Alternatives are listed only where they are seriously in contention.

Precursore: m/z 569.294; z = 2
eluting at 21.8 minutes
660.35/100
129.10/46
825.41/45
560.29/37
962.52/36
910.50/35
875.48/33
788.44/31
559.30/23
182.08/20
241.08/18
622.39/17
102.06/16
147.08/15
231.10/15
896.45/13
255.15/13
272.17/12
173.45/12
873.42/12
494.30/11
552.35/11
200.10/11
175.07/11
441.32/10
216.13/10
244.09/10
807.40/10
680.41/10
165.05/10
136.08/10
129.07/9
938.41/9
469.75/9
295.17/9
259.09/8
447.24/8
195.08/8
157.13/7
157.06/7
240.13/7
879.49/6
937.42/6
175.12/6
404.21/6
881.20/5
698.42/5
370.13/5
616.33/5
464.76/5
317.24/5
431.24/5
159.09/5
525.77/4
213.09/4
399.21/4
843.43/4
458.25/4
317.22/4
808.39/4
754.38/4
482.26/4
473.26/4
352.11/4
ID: EEEQKKALY (confidence 0.99)
Calculated monoisotopic mass: 1136.5714 Da
Intensity explained: 29%
Bond coverage: 5 of 8
Protein: Ceramide kinase (CERK, Q8TCT0)
Taxon: Homo sapiens
Interpreted peaks:
a1: 102.06
Y immonium: 136.08
y1: 182.08
a2: 231.10
b2-H2O: 241.08
b2: 259.09
y2: 295.17
b3-H2O: 370.13
y7-H2O^2: 431.24
int. KKAL: 441.32
b8-H2O^2: 469.75
y4: 494.30
precursor-H2O^2: 560.29
y5: 622.39
b6-H2O: 754.38
b7-H2O: 825.41
b7: 843.43
y7: 879.49

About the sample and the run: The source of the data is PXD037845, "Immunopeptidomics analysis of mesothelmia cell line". Taxon: Homo sapiens. No protease step here; the peptides were measured undigested. The instrument was Orbitrap Fusion.